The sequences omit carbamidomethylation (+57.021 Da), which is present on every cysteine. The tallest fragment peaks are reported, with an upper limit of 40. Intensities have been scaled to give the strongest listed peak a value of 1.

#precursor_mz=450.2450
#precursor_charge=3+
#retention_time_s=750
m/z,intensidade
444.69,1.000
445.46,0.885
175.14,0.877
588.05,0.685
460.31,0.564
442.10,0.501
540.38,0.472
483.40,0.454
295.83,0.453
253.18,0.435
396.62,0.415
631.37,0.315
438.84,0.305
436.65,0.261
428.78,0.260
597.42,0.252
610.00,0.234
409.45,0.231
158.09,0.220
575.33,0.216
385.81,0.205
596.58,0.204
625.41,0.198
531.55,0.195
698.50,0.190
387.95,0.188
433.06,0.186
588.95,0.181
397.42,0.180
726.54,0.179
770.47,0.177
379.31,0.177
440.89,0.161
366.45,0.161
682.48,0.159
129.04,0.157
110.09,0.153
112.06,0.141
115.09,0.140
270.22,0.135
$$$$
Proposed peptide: LRNPHRDGLDR
Probability correct: 0.99
Close rivals: -
Modifications: none | Error: +0.9 ppm | Backbone bonds with an ion: 6 of 10 | Source protein: Uncharacterized protein (TGME49_258090, S8GBZ2) | Residues: 96-106 | Species: Toxoplasma gondii
Assigned peaks: y1 (175.14), y4 (460.31), y5 (575.33), y6++ (366.45), y8++ (483.40), y9++ (540.38), b2 (270.22), b6++ (387.95), b10++ (588.05), y1-NH3 (158.09), Imm-H (110.09)

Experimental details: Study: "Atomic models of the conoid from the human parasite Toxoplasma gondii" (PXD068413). Source species: Toxoplasma gondii. Cryo-EM structures of the Toxoplasma gondii conoid complexes were determined and conoid proteins identified. Proteomics of isolated conoid preparations (gel-separated, pooled sections) supported protein identification; a single run is deposited. Enzyme used for proteolysis: trypsin. Analysis was carried out on Orbitrap Eclipse. Fragment m/z values are accurate only to about 0.5.